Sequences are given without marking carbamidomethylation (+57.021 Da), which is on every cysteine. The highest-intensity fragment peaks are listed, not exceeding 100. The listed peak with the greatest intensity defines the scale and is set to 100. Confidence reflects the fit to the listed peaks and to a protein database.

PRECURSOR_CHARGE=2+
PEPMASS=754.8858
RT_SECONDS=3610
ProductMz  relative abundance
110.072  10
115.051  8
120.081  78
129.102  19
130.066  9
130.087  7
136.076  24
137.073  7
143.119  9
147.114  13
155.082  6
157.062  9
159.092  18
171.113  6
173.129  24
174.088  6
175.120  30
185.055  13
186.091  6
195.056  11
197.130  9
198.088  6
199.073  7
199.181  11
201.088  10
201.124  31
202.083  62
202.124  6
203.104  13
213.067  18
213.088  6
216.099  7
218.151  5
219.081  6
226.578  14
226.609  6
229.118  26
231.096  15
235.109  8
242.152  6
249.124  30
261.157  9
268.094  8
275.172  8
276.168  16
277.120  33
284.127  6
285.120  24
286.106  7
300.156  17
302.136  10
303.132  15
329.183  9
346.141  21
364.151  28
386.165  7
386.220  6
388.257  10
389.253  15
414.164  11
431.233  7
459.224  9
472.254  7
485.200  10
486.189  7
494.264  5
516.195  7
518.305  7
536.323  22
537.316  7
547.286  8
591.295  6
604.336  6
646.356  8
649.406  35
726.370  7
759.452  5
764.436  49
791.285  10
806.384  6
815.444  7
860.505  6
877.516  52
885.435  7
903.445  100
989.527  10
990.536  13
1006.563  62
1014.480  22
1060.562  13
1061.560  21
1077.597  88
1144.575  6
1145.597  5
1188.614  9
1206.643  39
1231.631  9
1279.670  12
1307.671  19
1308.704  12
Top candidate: SNTEAELDLFLTR
Assignment confidence: secure
Mass error: +3.5 ppm; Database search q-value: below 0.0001
Peak labels: 120.08: F immonium, 174.09: a(2), 175.12: y(1), 185.06: b(2)-NH3, 198.09: internal NT-H2O, 201.09: internal EA, 202.08: b(2), 216.10: internal NT, 276.17: y(2), 284.13: internal TEA-H2O, 285.12: b(3)-H2O, 286.11: b(3)-NH3, 302.14: internal TEA, 303.13: b(3), 389.25: y(3), 414.16: b(4)-H2O, 485.20: b(5)-H2O, 486.19: b(5)-NH3, 536.32: y(4), 649.41: y(5), 764.44: y(6), 877.52: y(7), 989.53: y(8)-NH3, 1006.56: y(8), 1077.60: y(9), 1206.64: y(10)
Looks chimeric with: VEAFAETLVSGLDR, 2+, precursor 753.90. Ions: 229.12: b(2), 300.16: b(3), 547.29: y(5), 646.36: y(6), 1060.56: y(10)

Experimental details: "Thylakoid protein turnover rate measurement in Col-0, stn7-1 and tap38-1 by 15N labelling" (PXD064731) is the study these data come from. The sample was taken from Arabidopsis thaliana. Sample details: strain: Col-0; genotype: wild type; treatment: 15N metabolic labelling. Digestion protease: trypsin. Spectra were recorded on Orbitrap Exploris 240 using HCD fragmentation.